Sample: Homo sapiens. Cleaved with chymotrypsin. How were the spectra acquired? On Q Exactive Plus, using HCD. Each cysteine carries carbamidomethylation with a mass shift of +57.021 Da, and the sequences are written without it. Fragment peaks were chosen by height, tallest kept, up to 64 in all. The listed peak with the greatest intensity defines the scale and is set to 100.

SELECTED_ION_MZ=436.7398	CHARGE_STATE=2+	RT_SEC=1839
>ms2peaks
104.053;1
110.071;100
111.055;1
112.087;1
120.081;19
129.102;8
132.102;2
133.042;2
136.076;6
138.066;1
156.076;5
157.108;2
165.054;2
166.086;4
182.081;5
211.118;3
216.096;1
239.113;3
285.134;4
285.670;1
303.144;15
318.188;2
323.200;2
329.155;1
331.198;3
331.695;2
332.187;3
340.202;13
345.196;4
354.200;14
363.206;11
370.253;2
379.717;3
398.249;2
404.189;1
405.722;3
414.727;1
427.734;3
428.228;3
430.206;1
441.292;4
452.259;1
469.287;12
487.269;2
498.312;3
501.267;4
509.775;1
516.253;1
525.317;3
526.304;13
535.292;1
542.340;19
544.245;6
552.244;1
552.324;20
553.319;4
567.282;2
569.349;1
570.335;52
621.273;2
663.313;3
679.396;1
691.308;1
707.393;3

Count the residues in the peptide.
It has 8 residues.

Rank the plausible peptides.
  RAGIATHF [0.99]

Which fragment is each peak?
110.071 = H immonium, 570.335 = b(6), 552.324 = b(6)-H2O, 542.340 = a(6), 120.081 = F immonium, 303.144 = y(2), 354.200 = b(7)++, 469.287 = b(5), 166.086 = y(1), 285.134 = y(2)-H2O, 441.292 = a(5), 345.196 = b(7)-H2O++, 707.393 = b(7), 427.734 = precursor-H2O++, 428.228 = precursor-NH3++, 211.118 = b(2)-NH3, 239.113 = int. TH, 398.249 = b(4), 370.253 = a(4), 404.189 = y(3), 679.396 = a(7), 112.087 = R-NH3 immonium, 452.259 = b(5)-NH3, 285.670 = b(6)++

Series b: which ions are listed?
b4, b5, b6 and b7.

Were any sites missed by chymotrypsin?
Zero missed sites.

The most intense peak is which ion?
m/z 110.071 = H immonium; the immonium ion of histidine.

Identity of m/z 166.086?
m/z 166.086: y(1), the last residue (F), charge 1+.